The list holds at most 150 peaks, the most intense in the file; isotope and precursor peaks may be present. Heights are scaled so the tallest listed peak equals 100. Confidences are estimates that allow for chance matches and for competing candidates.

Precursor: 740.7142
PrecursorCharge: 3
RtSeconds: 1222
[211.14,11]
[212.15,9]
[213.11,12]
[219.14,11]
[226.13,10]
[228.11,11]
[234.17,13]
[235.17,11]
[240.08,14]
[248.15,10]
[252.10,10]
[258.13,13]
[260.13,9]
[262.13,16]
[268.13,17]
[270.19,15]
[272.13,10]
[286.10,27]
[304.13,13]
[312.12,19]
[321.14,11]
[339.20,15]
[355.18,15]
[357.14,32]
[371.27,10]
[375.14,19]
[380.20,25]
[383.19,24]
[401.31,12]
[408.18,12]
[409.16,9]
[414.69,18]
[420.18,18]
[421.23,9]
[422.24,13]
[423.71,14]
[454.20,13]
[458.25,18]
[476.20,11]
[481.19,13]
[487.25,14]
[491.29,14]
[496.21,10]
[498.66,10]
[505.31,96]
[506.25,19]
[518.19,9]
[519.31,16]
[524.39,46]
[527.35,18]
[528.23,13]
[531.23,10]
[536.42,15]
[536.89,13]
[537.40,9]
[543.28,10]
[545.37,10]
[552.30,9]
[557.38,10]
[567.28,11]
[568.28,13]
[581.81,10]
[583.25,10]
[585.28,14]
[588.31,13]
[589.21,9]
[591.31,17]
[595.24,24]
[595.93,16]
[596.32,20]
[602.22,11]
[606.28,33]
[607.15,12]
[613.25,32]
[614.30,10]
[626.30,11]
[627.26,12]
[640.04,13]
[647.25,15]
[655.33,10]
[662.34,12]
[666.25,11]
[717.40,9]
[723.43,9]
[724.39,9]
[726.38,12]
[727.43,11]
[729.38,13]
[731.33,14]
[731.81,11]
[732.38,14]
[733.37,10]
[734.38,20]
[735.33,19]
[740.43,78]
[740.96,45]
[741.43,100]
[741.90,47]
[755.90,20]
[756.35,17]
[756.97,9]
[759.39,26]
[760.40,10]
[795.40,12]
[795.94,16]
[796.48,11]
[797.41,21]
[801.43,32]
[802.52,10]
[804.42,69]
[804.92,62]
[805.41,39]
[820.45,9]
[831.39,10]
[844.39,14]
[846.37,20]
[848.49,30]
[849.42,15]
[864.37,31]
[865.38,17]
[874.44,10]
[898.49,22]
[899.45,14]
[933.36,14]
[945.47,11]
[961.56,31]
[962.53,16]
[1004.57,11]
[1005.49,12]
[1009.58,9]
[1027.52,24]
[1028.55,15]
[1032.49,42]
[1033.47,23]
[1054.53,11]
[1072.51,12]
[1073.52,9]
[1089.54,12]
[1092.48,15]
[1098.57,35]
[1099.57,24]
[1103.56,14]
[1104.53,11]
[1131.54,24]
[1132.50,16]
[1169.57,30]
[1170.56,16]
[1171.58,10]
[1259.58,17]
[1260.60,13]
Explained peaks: y2 at 262.13, y6 at 734.38, y8 at 961.56, y9 at 1032.49, y10++ at 567.28, y14++ at 756.35, b3 at 339.20, b12 at 1259.58, b15++ at 801.43, y8 isotope at 962.53, y9 isotope at 1033.47, b12 isotope at 1260.60
Sequences that fit:
1. LQPQEISPPPTANLDRSNDK | 0.90
PTMs: none; Monoisotopic mass: 2219.1182 Da; Mass error: +1.1 ppm; Explained intensity: 9%; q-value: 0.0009; Taxon: Homo sapiens; Observed mass: 2219.121 Da

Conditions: Organism(s): Homo sapiens. Conditions of this sample: strain: HEK293A; material: cells; genotype: co-transfected NTD-RRP1B and CTD-PP1g split TurboID; treatment: biotin labeling; time: 4 h biotin labeling; extract: streptavidin affinity purification, on-bead digestion. The protease here was trypsin. Precursors were fragmented using HCD; instrument: LTQ Orbitrap. MS2 resolution: low (0.5 m/z tolerance).